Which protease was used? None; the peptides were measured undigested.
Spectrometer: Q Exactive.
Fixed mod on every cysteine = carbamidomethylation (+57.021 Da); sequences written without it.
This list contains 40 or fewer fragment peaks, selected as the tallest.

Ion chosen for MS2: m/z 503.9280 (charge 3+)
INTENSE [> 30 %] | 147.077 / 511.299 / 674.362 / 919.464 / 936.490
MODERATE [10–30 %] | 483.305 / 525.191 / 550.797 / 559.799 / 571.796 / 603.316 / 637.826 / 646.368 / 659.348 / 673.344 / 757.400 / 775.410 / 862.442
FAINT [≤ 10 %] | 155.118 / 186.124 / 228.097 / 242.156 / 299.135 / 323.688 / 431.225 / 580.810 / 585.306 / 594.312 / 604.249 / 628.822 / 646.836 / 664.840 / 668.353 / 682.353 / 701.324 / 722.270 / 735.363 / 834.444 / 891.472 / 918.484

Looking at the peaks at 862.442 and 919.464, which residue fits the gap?
A residue mass of 57.021, that of glycine (G), matches the observed gap of 57.022.

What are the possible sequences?
SPRAVYTSGKASSAAG (almost certain, 99%)

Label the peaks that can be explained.
511.299 is b5 | 674.362 is b6 | 919.464 is b9 | 147.077 is y2 | 862.442 is b8 | 550.797 is b11-18^2+ | 775.410 is b7 | 559.799 is b11^2+ | 483.305 is a5 | 757.400 is b7-18 | 646.368 is a6 | 637.826 is b13-18^2+ | 673.344 is b14-18^2+ | 603.316 is b12^2+ | 594.312 is b12-18^2+ | 735.363 is y9 | 682.353 is b14^2+ | 646.836 is b13^2+ | 834.444 is a8 | 186.124 is int GK | 891.472 is a9

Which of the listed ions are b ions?
b5, b6, b7, b8, b9, b11, b12, b13 and b14.

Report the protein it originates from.
DNA replication licensing factor MCM6 (Mcm6, P97311, Mus musculus), residues 413 to 428.

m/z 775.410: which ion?
mz=775.410; ion=b7; description=the first 7 residues (SPRAVYT), charge 1+

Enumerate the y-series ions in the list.
y2 and y9.